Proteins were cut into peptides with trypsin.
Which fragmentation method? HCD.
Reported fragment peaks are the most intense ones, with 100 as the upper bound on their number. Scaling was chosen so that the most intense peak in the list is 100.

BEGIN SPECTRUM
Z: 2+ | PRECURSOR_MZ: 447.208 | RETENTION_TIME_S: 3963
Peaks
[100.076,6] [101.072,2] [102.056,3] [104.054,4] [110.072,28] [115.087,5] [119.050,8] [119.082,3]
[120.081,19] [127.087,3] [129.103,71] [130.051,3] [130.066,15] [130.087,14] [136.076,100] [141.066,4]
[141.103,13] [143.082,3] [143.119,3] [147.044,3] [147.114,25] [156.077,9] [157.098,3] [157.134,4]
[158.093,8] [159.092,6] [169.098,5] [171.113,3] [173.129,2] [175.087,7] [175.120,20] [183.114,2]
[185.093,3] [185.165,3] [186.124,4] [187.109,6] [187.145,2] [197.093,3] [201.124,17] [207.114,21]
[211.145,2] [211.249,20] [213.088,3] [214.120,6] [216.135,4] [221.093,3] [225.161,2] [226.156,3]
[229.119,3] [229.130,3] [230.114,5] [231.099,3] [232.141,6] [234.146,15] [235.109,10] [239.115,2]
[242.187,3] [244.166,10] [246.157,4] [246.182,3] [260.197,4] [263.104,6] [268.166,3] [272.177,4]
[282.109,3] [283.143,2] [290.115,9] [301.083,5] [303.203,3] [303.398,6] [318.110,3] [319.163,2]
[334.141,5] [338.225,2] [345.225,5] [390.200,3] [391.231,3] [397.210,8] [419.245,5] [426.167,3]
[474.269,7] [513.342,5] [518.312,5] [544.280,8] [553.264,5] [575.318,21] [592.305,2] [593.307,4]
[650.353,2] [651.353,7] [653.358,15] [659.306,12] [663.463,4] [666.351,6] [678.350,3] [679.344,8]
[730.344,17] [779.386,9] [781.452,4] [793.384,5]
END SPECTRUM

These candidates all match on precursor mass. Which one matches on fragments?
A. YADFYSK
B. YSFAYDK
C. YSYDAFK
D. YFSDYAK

Answer: A, YADFYSK.

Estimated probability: 0.99
Fragment ions:
- 120.081: Imm-F
- 129.103: y1-H2O
- 130.087: y1-NH3
- 136.076: Imm-Y
- 147.114: y1
- 207.114: a2
- 216.135: y2-H2O
- 234.146: y2
- 235.109: b2
- 334.141: ADF internal
- 397.210: y3
- 426.167: DFY internal
- 544.280: y4
- 659.306: y5
- 730.344: y6